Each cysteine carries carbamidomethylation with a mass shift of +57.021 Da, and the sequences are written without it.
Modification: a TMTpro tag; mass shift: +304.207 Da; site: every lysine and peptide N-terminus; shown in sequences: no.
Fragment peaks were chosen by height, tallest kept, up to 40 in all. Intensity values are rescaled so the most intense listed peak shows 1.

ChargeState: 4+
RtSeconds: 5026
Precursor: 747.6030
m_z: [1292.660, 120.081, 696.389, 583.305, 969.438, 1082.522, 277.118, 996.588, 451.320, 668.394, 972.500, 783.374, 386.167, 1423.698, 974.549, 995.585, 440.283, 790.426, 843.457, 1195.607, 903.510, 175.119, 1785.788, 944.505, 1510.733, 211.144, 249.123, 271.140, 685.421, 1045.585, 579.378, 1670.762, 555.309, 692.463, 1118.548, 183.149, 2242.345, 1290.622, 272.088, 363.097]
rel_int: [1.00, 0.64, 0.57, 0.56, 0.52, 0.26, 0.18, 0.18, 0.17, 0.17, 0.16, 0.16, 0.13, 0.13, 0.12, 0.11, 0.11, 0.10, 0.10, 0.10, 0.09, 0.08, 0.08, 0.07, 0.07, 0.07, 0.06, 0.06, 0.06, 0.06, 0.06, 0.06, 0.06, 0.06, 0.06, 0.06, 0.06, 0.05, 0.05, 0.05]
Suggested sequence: DYIFEVMDCSMPLIGEHQVEDR (prob. 99%)
Chemical formula: C123[13C]7H200N30[15N]2O42S3 | Monoisotopic mass: 2986.3836 Da | Precursor error: -0.2 ppm | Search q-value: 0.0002 | Protein match: Synapsin-2 (Syn2, Q63537)
Ion assignments: 175.119 y1 | 783.374 y6 | 969.438 y8 | 1082.522 y9 | 1195.607 y10 | 1292.660 y11 | 1423.698 y12 | 1510.733 y13 | 1670.762 y14 | 1785.788 y15 | 583.305 b2 | 696.389 b3 | 843.457 b4 | 972.500 b5 | 555.309 a2 | 668.394 a3 | 944.505 a5 | 183.149 PL-CO internal | 211.144 PL internal | 249.123 FE-CO internal | 277.118 FE internal | 363.097 DCS internal | 120.081 imm. F

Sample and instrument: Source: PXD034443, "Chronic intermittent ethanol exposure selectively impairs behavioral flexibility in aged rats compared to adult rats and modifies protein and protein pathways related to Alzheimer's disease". Origin (species): Rattus norvegicus. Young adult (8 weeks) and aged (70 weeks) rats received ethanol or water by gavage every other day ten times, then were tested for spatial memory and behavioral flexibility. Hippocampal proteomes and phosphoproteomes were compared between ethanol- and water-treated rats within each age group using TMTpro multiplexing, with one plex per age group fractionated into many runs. Experimental condition: material: hippocampus; time: young adult (8 weeks old at start); tmt mix: ethanol gavage and water gavage rats; fraction: 21. Peptides were generated by digestion with trypsin. Measured on Q Exactive HF.